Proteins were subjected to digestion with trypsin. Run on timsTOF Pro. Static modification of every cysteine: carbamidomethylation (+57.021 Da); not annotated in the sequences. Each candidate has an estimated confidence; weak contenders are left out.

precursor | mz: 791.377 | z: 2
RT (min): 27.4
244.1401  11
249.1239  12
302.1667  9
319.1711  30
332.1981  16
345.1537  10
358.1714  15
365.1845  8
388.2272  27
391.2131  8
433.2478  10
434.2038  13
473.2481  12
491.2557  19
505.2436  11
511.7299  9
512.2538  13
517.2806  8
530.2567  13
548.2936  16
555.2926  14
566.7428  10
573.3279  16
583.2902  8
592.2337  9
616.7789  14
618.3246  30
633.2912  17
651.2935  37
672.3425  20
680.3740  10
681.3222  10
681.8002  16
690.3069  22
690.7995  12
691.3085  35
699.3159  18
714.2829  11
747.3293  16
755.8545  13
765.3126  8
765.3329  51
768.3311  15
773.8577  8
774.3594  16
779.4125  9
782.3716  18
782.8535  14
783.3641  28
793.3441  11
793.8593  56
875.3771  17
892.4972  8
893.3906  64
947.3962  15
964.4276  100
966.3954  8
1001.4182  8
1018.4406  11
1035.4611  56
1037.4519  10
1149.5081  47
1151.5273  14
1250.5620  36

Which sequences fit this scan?
1. AIFTNAAQNCTAGSR, secure

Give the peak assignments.
244.1401	y2-H2O
249.1239	int FT
319.1711	y3
332.1981	b3
358.1714	int TNAA
433.2478	b4
434.2038	int FTNA
473.2481	y5-H2O
491.2557	y5
530.2567	b5-NH3
566.7428	y11-NH3++
616.7789	y12-H2O++
618.3246	b6
651.2935	y6
672.3425	b7-NH3
690.3069	y13-H2O++
690.7995	y13-NH3++
699.3159	y13++
747.3293	y7-H2O
755.8545	y14++
765.3329	y7
782.3716	prec-H2O++
782.8535	prec-NH3++
875.3771	y8-H2O
893.3906	y8
947.3962	y9-NH3
964.4276	y9
1018.4406	y10-NH3
1035.4611	y10
1149.5081	y11
1250.5620	y12

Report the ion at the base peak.
Peak m/z 964.4276 -> y9: the last 9 residues (AQNCTAGSR), charge 1+.

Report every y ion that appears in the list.
y3, y5, y6, y7, y8, y9, y10, y11, y12, y13 and y14.

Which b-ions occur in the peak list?
b3, b4 and b6.